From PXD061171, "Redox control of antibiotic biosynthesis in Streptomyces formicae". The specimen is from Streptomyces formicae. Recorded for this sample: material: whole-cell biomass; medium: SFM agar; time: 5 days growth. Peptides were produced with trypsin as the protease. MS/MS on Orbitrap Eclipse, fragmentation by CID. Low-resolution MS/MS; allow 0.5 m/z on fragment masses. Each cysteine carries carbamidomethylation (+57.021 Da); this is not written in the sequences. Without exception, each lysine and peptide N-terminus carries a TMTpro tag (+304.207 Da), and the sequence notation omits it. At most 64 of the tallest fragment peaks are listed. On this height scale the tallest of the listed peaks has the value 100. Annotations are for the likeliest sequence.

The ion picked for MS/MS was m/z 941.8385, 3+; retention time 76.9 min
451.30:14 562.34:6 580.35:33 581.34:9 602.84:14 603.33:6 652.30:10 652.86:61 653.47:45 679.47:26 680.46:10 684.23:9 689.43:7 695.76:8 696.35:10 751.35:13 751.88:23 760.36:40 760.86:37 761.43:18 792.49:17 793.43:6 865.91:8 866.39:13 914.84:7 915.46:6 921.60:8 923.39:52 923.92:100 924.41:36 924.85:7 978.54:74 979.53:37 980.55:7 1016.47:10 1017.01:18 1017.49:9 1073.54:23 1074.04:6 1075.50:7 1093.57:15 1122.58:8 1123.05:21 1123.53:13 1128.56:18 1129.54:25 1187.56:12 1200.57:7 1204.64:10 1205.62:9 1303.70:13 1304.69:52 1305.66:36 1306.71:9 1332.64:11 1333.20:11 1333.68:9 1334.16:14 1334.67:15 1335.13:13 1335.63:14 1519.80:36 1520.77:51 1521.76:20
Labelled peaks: 451.30 y1 +K, 580.35 y2 +E, 679.47 y3 +V, 792.49 y4 +L, 921.60 y5 +E, 978.54 y6 +G, 1093.57 y7 +D, 1304.69 y9 +PN, 652.86 y9++, 1520.77 y11 +SE, 689.43 b3 +IRD, 1204.64 b7, 602.84 b7++, 1303.70 b8 +V, 696.35 b9++ +S, 1519.80 b10 +E, 760.36 b10++, 923.92 b13++ +PND, 1016.47 b15++ +GE, 1073.54 b16++ +L, 1123.05 b17++ +V, 562.34 y2-H2O, 751.35 b10-H2O++, 865.91 b12++ or y13-H2O++, 1187.56 b18++ or b7-NH3, 581.34 y2 isotope, 680.46 y3 isotope, 793.43 y4 isotope, 979.53 y6 isotope, 1205.62 b7 isotope, 1305.66 y9 isotope, 1521.76 y11 isotope
Peptide: IRDCLLEVSEPNDGELVEK (confidence 0.99)
Chemical formula: C109[13C]14H205N27[15N]4O41S
Calculated monoisotopic mass: 2822.4981 Da
Mass error: -1.6 ppm
Matched intensity: 62%
Bond coverage: 12 of 18
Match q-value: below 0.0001
Source protein: KanY protein (KY5_6795, A0A291QK33)
Residues: 65-83
Measured neutral mass: 2822.494 Da